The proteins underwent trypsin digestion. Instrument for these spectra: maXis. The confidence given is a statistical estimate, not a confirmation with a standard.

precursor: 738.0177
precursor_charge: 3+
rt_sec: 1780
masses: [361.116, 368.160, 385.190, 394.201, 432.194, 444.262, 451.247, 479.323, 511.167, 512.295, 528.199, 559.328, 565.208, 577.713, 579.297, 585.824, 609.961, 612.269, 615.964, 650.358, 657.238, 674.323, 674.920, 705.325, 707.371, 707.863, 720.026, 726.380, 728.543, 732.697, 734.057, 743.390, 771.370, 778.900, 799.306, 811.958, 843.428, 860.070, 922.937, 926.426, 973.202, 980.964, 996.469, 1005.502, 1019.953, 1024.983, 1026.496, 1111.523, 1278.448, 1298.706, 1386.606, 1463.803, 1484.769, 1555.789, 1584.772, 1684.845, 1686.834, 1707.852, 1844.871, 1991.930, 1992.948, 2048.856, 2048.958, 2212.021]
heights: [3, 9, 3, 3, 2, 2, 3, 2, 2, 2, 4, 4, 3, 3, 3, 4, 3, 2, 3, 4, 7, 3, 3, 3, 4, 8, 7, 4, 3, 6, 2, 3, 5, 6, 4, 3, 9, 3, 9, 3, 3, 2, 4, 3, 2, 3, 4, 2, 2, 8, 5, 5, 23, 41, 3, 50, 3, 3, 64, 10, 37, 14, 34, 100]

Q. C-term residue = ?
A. It is arginine (R).

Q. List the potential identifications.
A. YGFC(+57.02)EAADQFHVLDEVRR
Assignment confidence: strong

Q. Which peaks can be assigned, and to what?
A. parent+ at 2212.021, y15+ at 1844.871, y14+ at 1684.845, y13+ at 1555.789, y17+ at 2048.958, y12+ at 1484.769, y16+ at 1991.930, y15++ at 922.937, b3+ at 368.160, y10+ at 1298.706, b5+ at 657.238, b4+ at 528.199, y4+ at 559.328, b7+ at 799.306, y9++ at 585.824, y16++ at 996.469, y11++ at 707.371, int(C(+57.02)EA) at 361.116, y17++ at 1024.983, y8++ at 512.295

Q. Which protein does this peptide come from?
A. Complement component C8 gamma chain (C8G, P07360), residues 185 to 202.